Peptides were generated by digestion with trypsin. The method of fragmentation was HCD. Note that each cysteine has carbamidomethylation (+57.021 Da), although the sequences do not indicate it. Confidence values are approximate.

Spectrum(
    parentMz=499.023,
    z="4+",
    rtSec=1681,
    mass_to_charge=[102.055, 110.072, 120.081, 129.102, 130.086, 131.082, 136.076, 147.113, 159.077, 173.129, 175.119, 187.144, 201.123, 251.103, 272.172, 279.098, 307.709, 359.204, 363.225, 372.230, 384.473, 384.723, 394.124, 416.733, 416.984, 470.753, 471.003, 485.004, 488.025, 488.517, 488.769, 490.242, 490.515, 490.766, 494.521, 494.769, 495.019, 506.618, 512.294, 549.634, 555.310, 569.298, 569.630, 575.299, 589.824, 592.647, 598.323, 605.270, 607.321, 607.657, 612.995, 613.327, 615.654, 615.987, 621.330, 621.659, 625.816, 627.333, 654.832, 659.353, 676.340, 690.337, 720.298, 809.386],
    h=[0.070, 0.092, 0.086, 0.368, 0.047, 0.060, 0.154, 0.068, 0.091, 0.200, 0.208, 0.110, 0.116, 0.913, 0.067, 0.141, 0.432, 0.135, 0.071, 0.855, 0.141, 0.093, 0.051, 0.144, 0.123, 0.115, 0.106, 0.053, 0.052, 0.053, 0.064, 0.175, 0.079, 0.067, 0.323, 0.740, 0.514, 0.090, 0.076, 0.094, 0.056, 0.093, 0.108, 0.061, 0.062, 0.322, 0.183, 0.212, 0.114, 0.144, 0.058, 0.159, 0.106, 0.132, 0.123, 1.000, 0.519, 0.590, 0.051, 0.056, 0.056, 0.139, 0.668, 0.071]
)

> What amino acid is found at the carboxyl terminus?
That is arginine (R).

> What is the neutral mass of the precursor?
The value is 1992.063 Da, the product of (m/z − 1.00728) and 4.

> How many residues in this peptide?
Number of residues: 16.

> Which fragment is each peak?
175.119,y1
307.709,y5^2
372.230,y6^2
512.294,y12^3
555.310,y13^3
416.733,y13^4
598.323,y14^3
627.333,y15^3
470.753,y15^4
201.123,b2
625.816,b10^2
690.337,b11^2
569.298,b14^3
363.225,y6-18^2
173.129,a2
494.521,p-18^4
494.769,p-17^4
102.055,imm. E
110.072,imm. H
416.984,y13^4 M+1
471.003,y15^4 M+1
495.019,p-17^4 M+1
569.630,b14^3 M+1

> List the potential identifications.
LSEENRHLRDEGLRLR
ID confidence: 99%